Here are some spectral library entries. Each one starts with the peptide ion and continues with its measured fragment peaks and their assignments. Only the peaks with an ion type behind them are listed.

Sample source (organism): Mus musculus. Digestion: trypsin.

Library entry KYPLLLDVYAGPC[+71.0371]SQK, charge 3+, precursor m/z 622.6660
ion at 129.102, 339 [y1-H2O+] | ion at 130.086, 71 [y1-NH3+] | ion at 136.076, 1000 [Imm-Y] | ion at 147.113, 114 [y1+] | ion at 155.081, 49 [int(GP)] | ion at 183.149, 69 [int(PL-CO)] | ion at 187.107, 70 [int(DV-CO)] | ion at 201.122, 59 [int(LD-CO)] |
ion at 207.113, 96 [int(YA-CO)] | ion at 211.144, 86 [int(PL)] | ion at 215.102, 82 [int(DV)] | ion at 229.117, 89 [int(LD)] | ion at 235.107, 71 [int(YA)] | ion at 258.144, 49 [y2-NH3+] | ion at 317.155, 129 [y5++] | ion at 324.227, 111 [int(PLL)] |
ion at 329.128, 47 [int(GPC[+71.0371])] | ion at 345.666, 105 [y6++] | ion at 362.202, 110 [y3+] | ion at 502.302, 58 [b4+] | ion at 536.245, 95 [y4+] | ion at 615.388, 156 [b5+] | ion at 626.299, 46 [y11++] | ion at 633.300, 286 [y5+] |
ion at 690.324, 616 [y6+] | ion at 728.462, 70 [b6+] | ion at 761.360, 421 [y7+] | ion at 843.494, 349 [b7+] | ion at 924.418, 218 [y8+] | ion at 942.563, 228 [b8+]
Probability correct: 90%

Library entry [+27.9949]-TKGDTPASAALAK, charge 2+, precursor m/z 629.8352
ion at 129.102, 1000 [y1-H2O+] | ion at 130.086, 191 [y1-NH3+] | ion at 147.113, 406 [y1+] | ion at 185.128, 72 [int(AL)] | ion at 200.139, 84 [y2-H2O+] | ion at 201.122, 52 [y2-NH3+] | ion at 218.150, 386 [y2+] | ion at 230.149, 87 [a2+] |
ion at 240.134, 153 [b2-H2O+] | ion at 256.129, 56 [int(PAS)] | ion at 258.144, 70 [b2+] | ion at 297.155, 176 [b3-H2O+] | ion at 315.164, 133 [b3+] | ion at 331.235, 156 [y3+] | ion at 398.206, 141 [int(PASAA)] | ion at 402.275, 117 [y4+] |
ion at 412.179, 57 [b4-H2O+] | ion at 420.199, 111 [b9-H2O++] | ion at 430.192, 275 [b4+] | ion at 473.308, 70 [y5+] | ion at 503.247, 75 [a5+] | ion at 511.287, 116 [int(PASAAL)] | ion at 513.229, 145 [b5-H2O+] | ion at 531.235, 116 [b5+] |
ion at 560.342, 95 [y6+] | ion at 565.317, 92 [y12++] | ion at 620.830, 163 [precursor-H2O++] | ion at 621.324, 80 [precursor-NH3++] | ion at 728.432, 931 [y8+] | ion at 829.478, 353 [y9+] | ion at 857.400, 54 [b9+] | ion at 910.429, 97 [b10-H2O+] |
ion at 928.434, 167 [b10+] | ion at 944.504, 186 [y10+] | ion at 983.503, 64 [y11-H2O+] | ion at 1001.524, 564 [y11+] | ion at 1041.522, 59 [b11+]
Probability correct: 85%
Close rivals: T[+27.9949]KGDTPASAALAK, 5%